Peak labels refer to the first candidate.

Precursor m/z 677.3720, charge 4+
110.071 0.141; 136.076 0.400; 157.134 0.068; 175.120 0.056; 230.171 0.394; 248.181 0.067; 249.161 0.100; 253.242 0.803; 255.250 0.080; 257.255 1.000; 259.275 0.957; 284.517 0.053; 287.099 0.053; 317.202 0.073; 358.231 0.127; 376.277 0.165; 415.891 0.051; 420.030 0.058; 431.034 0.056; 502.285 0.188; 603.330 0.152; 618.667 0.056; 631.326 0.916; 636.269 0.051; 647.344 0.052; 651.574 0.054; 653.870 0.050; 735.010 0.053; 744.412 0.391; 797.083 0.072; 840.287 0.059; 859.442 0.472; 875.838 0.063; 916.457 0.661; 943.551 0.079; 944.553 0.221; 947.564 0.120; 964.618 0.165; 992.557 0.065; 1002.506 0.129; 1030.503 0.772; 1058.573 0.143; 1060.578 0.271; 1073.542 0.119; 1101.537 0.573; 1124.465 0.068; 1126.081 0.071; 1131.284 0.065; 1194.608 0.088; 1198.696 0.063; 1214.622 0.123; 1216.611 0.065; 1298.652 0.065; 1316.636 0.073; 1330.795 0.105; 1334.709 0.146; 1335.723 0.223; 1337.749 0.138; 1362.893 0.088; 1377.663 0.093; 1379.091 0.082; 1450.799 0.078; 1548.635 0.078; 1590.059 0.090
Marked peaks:
b4+ 631.326
b8+ 1030.503
b7+ 916.457
b9+ 1101.537
b6+ 859.442
immonium Y 136.076
tag ion 230.171
b5+ 744.412
b3+ 502.285
y1+ 376.277
y5+ 964.618
a4+ 603.330
immonium H 110.071
a8+ 1002.506
b1+ 358.231
b10+ 1214.622
a9+ 1073.542
y7-H2O+ 1198.696
int. DGN 287.099
Hits:
* [TMT6plex]-QGSELDGNALYLDHSGSK[TMT6plex]K[TMT6plex] (confidence 99%)
Mass error: -0.1 ppm
Backbone bonds with an ion: 11 of 18
Organism: Mytilus galloprovincialis
Stretches of unproven order: G2-S3, Y11-H14, S15-K18

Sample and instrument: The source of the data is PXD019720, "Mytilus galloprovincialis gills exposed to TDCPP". Taxonomy: Mytilus galloprovincialis. Sample details: run type: fraction series; material: gills; mixed conditions: control, solvent control (acetone) and TDCPP 10 µg/L at 7 and 28 days; extract: high pH reversed-phase peptide fraction; fraction: fraction 6. For digestion, trypsin was used. Spectrometer: LTQ Orbitrap Elite.